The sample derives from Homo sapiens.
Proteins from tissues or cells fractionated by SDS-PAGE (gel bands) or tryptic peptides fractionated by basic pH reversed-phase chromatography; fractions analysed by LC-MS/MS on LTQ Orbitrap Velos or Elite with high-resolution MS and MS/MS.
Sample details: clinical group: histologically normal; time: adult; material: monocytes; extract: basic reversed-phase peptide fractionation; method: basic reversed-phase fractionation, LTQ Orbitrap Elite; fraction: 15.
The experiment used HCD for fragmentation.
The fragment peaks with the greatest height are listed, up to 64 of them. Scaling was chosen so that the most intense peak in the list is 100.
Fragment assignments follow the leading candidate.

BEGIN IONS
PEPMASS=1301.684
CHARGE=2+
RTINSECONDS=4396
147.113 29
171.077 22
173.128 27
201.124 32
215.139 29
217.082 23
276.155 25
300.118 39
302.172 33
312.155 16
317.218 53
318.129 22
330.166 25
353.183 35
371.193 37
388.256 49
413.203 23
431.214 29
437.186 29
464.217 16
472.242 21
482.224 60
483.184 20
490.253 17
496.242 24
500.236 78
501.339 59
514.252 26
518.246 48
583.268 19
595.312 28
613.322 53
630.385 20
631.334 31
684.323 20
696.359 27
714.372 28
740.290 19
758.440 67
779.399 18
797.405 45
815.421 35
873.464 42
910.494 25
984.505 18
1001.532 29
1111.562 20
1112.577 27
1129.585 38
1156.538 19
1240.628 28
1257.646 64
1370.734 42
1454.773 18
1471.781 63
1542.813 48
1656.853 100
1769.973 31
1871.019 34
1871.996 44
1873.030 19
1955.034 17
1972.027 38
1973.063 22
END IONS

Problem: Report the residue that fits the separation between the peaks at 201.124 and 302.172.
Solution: Between the peaks lies a gap of 101.048, matching threonine (T), for which the residue mass is 101.048.

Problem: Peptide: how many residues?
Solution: Peptide length = 24 residues.

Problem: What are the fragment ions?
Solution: [(147.113, "y1+"), (317.218, "y3+"), (388.256, "y4+"), (501.339, "y5+"), (630.385, "y6+"), (758.440, "y7+"), (873.464, "y8+"), (1001.532, "y9+"), (1129.585, "y10+"), (1257.646, "y11+"), (1370.734, "y12+"), (1471.781, "y13+"), (1542.813, "y14+"), (1656.853, "y15+"), (1871.019, "y17+"), (1972.027, "y18+"), (201.124, "b2+"), (302.172, "b3+"), (518.246, "b5+"), (631.334, "b6+"), (984.505, "y9-NH3+"), (1111.562, "y10-H2O+"), (1112.577, "y10-NH3+"), (1240.628, "y11-NH3+"), (1454.773, "y13-NH3+"), (1955.034, "y18-NH3+"), (371.193, "b4-H2O+"), (500.236, "b5-H2O+"), (613.322, "b6-H2O+"), (714.372, "b7-H2O+"), (815.421, "b8-H2O+"), (173.128, "a2+"), (490.253, "a5+"), (215.139, "int(LT)"), (217.082, "int(SE)"), (300.118, "int(TSE-H2O)"), (312.155, "int(SEL-H2O)"), (318.129, "int(TSE)"), (330.166, "int(SEL)"), (431.214, "int(LTSE)")]

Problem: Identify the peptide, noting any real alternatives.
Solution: SLTSELTTLNATIQQQDQELAGLK
Reliability: 0.99

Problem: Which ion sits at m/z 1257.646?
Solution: m/z 1257.646 represents y11+, namely the last 11 residues (QQQDQELAGLK), charge 1+.

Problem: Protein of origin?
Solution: Nuclear mitotic apparatus protein 1 (NUMA1, Q14980), residues 502 to 525.